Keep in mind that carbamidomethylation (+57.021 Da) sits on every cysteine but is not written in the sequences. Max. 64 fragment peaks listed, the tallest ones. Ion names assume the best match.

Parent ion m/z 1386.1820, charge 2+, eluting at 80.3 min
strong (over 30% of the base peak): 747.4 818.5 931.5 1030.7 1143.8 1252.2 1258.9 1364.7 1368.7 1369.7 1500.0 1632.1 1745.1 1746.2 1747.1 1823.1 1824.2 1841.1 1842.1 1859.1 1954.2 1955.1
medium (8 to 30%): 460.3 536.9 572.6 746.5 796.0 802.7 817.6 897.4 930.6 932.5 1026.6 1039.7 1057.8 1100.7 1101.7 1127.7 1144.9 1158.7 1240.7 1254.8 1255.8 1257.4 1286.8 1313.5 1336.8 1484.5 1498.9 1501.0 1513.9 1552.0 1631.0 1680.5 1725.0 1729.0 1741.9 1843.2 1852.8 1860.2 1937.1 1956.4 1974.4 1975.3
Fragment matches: y16 (1746.2) | y9 (931.5) | y12 (1258.9) | y16 13C (1747.1) | y14 (1500.0) | b17 13C (1955.1) | y17 (1859.1) | y11 (1143.8) | b16 (1841.1) | y8 (818.5) | y10 (1030.7) | b17 (1954.2) | b16-H2O (1823.1) | y7 (747.4) | b16-H2O 13C (1824.2) | y20^2 (1100.7) | b17-NH3 (1937.1) | b15 (1741.9) | b13 (1513.9) | y14 13C (1501.0) | y15 (1631.0) | y11 13C (1144.9) | y17 13C (1860.2) | b15-NH3 (1725.0) | b11-H2O (1254.8) | y4 (460.3) | y23^2 (1257.4) | b9 (1026.6) | y9 13C (932.5) | b11-H2O 13C (1255.8) | y16-NH3 (1729.0) | b5 (572.6)
Peptide candidates:
#1 EEVVDPEDIDMLQDLVLAATN(deam)EALK, 90%
Elemental formula: C119H195N27O46S; Mass error: +0.9 ppm; Share of listed intensity explained: 58%; Protein: Nucleoid-associated protein YaaK (yaaK, P24281); Residues: 60-84; Observed mass: 2770.349 Da

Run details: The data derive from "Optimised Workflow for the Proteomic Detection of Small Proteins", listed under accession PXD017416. Material from Bacillus subtilis subsp. subtilis str. 168 was analysed. Sample details: strain: 168 trp+; material: cells (intracellular proteins); extract: Lys-C digest; method: LTQ Orbitrap Elite, CID. Precursors were fragmented using CID. Expect fragment mass errors of up to 0.5 m/z.